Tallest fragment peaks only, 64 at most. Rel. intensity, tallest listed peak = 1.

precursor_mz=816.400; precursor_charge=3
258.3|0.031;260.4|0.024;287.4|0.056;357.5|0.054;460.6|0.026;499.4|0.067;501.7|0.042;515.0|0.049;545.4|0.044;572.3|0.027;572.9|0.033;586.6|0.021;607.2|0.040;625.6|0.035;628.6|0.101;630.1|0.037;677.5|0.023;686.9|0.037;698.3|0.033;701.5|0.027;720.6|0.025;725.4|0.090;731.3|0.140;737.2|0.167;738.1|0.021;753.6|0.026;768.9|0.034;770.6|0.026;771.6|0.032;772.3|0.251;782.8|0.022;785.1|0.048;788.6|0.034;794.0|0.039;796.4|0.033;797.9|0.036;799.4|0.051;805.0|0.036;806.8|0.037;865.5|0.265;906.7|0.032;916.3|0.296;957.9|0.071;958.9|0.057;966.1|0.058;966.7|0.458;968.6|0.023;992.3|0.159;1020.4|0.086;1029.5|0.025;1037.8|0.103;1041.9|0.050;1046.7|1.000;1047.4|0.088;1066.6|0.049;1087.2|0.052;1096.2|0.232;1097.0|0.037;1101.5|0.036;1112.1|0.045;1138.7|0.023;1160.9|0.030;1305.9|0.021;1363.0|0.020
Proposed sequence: GSIVC[Carbamidomethyl]TTSVASEIGGPGPHAYTASK (confidence 90%)
Ion assignments: 258.3 -> b3, 628.6 -> y13(2+), 772.3 -> y16(2+), 966.1 -> y20(2+)

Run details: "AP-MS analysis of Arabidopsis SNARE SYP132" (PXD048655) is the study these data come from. Sampled organism(s): Arabidopsis thaliana. The sample: material: plasma membrane fraction, GFP-trap co-immunoprecipitate. The sample was digested using trypsin. Peptides were fragmented with CID and the spectra were recorded on LTQ Orbitrap Elite. Fragments were measured at unit resolution, so match them within 0.5 m/z.